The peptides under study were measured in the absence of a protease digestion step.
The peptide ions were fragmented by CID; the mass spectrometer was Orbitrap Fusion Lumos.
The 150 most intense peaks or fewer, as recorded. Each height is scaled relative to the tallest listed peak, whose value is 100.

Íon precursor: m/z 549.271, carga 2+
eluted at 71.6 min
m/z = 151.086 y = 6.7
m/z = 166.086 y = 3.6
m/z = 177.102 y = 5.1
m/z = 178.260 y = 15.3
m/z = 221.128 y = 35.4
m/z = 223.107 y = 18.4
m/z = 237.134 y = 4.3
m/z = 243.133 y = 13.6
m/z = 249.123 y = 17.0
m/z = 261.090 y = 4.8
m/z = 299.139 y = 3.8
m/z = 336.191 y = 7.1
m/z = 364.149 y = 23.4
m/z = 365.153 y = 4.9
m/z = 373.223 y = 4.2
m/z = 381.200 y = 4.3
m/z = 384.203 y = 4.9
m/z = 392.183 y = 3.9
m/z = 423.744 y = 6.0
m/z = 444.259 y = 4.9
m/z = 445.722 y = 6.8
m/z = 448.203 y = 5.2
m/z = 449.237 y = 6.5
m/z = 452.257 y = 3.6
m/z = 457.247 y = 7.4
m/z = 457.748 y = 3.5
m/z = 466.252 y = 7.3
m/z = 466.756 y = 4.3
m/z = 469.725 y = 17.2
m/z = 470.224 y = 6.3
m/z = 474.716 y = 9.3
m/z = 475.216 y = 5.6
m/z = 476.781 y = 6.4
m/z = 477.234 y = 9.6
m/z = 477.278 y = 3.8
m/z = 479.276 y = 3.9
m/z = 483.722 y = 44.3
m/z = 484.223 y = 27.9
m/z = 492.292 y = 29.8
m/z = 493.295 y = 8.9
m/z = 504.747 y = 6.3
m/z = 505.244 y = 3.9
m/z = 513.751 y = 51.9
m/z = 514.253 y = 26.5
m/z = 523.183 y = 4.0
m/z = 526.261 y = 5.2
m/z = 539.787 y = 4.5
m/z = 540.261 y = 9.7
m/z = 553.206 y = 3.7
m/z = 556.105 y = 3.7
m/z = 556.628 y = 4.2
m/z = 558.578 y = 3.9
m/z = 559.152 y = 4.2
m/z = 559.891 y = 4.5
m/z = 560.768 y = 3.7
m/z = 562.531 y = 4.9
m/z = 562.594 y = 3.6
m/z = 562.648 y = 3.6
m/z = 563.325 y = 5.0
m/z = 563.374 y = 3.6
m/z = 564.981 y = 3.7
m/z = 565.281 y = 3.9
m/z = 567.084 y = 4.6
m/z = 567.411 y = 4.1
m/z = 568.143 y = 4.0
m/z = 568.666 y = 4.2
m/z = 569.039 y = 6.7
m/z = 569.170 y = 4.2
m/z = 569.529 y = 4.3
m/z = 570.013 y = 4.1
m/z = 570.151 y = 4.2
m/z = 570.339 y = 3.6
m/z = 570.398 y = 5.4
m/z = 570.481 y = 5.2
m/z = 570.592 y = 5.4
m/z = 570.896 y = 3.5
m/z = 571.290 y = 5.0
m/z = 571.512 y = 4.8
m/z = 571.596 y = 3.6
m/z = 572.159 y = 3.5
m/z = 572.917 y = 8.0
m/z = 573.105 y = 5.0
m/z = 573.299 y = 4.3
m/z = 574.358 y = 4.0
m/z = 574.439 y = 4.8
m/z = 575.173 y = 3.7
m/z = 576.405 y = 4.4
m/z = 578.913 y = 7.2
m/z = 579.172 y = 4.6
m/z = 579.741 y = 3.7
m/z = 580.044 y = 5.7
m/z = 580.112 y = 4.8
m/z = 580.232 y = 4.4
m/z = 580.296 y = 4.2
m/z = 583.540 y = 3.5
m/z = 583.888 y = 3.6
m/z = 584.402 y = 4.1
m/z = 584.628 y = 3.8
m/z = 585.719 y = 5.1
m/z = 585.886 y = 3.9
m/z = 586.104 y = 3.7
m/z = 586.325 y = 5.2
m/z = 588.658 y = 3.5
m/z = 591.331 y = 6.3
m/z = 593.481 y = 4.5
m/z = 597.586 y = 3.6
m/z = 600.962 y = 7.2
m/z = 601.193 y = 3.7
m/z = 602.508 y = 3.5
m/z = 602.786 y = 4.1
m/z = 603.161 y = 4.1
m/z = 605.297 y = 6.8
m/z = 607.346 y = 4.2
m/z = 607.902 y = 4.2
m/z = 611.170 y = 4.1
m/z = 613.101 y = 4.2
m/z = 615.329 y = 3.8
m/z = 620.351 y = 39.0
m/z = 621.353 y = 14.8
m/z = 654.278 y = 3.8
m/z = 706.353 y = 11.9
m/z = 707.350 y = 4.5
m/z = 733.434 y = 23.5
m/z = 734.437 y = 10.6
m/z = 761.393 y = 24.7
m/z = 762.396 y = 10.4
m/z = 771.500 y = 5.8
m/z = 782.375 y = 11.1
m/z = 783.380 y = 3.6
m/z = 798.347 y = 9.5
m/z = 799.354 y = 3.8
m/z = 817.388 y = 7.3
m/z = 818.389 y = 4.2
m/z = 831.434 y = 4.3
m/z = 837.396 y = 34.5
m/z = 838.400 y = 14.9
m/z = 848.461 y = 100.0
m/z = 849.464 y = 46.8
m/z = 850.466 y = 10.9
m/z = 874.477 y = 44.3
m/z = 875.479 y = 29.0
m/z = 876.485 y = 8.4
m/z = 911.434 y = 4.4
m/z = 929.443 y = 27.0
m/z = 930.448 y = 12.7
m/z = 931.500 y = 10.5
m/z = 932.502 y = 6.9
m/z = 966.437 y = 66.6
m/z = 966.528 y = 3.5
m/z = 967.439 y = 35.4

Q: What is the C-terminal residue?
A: Leucine or isoleucine, written L/I.

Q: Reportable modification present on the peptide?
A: Nope.

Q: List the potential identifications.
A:
1. APFKFDMEL, probability 99%

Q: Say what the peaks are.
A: 151.086 b2-H2O; 243.133 y2-H2O; 373.223 internal PFK; 392.183 y3; 444.259 b4; 474.716 b8-H2O 2+; 475.216 b8-H2O 2+ isotope; 483.722 b8 2+; 484.223 b8 2+ isotope; 504.747 y8-H2O 2+; 505.244 y8-H2O 2+ isotope; 513.751 y8 2+; 514.253 y8 2+ isotope; 523.183 internal FDME; 540.261 prec-H2O 2+; 591.331 b5; 654.278 y5; 706.353 b6; 707.350 b6 isotope; 782.375 y6; 783.380 y6 isotope; 837.396 b7; 838.400 b7 isotope; 911.434 y7-H2O; 929.443 y7; 930.448 y7 isotope; 966.437 b8; 967.439 b8 isotope
Probable second peptide in the scan: TFDLQRIGF (2+, m/z 548.79): 166.086 y1; 223.107 y2; 249.123 b2; 336.191 y3; 364.149 b3; 477.234 b4; 492.292 y4; 620.351 y5; 733.434 y6; 761.393 b6; 848.461 y7; 874.477 b7; 931.500 b8